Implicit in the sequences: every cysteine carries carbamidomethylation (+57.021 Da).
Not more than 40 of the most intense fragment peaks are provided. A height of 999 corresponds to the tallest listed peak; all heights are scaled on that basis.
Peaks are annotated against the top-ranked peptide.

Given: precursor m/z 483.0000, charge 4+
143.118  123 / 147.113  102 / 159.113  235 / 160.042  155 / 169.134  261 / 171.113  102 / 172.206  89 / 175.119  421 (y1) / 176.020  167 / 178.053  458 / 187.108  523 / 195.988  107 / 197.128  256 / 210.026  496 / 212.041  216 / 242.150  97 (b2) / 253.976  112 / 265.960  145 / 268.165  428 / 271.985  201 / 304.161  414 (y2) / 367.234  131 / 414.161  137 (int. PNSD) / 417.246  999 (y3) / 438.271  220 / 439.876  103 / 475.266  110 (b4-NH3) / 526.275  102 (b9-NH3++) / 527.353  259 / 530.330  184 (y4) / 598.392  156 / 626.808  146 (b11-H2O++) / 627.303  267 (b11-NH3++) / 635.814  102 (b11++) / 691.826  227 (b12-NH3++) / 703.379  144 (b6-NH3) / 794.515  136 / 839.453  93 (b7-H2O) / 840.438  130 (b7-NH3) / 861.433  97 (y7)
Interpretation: QLLHVEHPNSDEILER
Match confidence: fairly high
Theoretical neutral mass: 1927.9752 Da | Explained intensity: 41% | Bond coverage: 7 of 15 | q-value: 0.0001 | Protein: Spectrin beta chain (beta-Spec, Q00963) | Protein positions: 911-926

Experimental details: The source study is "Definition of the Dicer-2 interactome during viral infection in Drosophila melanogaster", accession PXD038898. Sample from Drosophila melanogaster. Recorded for this sample: material: whole adult flies; extract: anti-GFP immunoprecipitate. Proteolytic enzyme: trypsin. These spectra were measured on Q Exactive.